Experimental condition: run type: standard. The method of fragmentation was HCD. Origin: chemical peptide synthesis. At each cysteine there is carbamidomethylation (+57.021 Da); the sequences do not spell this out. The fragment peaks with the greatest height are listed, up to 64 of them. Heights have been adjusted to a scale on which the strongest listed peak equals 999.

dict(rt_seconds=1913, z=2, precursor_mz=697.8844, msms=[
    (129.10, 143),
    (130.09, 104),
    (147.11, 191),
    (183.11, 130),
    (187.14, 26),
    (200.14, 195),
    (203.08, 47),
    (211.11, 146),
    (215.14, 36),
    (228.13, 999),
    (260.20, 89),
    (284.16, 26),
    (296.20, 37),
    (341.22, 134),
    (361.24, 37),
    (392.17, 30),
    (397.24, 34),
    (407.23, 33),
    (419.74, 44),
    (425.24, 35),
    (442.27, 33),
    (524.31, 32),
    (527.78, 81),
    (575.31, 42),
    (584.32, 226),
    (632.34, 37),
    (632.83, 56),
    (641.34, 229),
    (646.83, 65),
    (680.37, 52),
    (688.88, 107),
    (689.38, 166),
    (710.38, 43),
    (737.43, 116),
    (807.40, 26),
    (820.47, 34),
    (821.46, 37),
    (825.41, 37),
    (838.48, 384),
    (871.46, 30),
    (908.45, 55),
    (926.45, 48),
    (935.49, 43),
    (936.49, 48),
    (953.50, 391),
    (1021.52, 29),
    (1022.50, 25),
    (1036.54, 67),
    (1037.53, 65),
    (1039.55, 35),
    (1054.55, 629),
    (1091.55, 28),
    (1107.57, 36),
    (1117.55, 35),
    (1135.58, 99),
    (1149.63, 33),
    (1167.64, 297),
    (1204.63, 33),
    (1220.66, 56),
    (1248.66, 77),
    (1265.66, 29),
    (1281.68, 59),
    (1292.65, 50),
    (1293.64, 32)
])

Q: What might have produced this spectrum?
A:
* LNLTDTGRYTLK	near certain

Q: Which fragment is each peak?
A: 228.13 [b2+], 1054.55 [y9+], 953.50 [y8+], 838.48 [y7+], 1167.64 [y10+], 641.34 [y11++], 584.32 [y10++], 200.14 [a2+], 147.11 [y1+], 689.38 [precursor-NH3++], 211.11 [b2-NH3+], 129.10 [y1-H2O+], 341.22 [b3+], 737.43 [y6+], 688.88 [precursor-H2O++], 130.09 [y1-NH3+], 1135.58 [b10+], 260.20 [y2+], 527.78 [y9++], 1248.66 [b11+], 1036.54 [y9-H2O+], 1037.53 [y9-NH3+], 1281.68 [y11+], 1220.66 [a11+], 632.83 [y11-NH3++], 936.49 [y8-NH3+], 419.74 [y7++], 935.49 [y8-H2O+], 575.31 [y10-H2O++], 361.24 [y3+], 821.46 [y7-NH3+], 632.34 [y11-H2O++], 1107.57 [a10+], 215.14 [int. LT], 1117.55 [b10-H2O+], 425.24 [b4-NH3+], 820.47 [y7-H2O+], 1149.63 [y10-H2O+], 442.27 [b4+], 524.31 [y4+], 871.46 [b8+], 187.14 [int. LT-CO]

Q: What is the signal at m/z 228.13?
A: You are looking at b2+ at m/z 228.13, which corresponds to the first 2 residues (LN), charge 1+.